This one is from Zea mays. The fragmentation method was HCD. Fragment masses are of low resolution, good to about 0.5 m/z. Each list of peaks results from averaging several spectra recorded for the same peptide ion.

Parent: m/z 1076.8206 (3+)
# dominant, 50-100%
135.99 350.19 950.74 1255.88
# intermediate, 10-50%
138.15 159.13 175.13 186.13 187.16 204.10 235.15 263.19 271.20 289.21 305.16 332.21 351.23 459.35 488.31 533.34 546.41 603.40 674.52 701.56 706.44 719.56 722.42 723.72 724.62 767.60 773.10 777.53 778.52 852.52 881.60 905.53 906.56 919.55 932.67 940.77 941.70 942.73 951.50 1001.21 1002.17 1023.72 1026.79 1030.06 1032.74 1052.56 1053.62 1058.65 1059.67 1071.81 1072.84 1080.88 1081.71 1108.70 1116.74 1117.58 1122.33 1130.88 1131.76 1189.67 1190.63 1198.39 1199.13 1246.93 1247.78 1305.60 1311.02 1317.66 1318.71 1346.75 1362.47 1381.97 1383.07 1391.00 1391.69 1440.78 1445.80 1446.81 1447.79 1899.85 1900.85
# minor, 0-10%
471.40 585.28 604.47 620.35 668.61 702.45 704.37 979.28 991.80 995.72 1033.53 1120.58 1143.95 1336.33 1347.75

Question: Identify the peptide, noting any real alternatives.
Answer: SVYVGNVDYAC[Carbamidomethyl]TPEEVQQHFQAC[Carbamidomethyl]GTVNR [0.99]

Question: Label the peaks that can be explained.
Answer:
ion	m/z
y1	175.13
y2	289.21
y5	546.41
y6	706.44
y7	777.53
y8	905.53
y9	1052.56
y10	1189.67
y11	1317.66
y12	1445.80
y13 2+	773.10
y16	1899.85
y16 2+	950.74
y17 2+	1001.21
y19 2+	1116.74
y20 2+	1198.39
y21 2+	1255.88
y24 2+	1391.00
b2	187.16
b3	350.19
b6	620.35
b7	719.56
y2-H2O	271.20
y4-H2O	471.40
b3-H2O	332.21
b5-H2O	488.31
b6-NH3	603.40
a2	159.13
imm Y	135.99
b3 isotope	351.23
b6-NH3 isotope	604.47
y8 isotope	906.56
y9 isotope	1053.62
y10 isotope	1190.63
y11 isotope	1318.71
y12 isotope	1446.81
y16 isotope	1900.85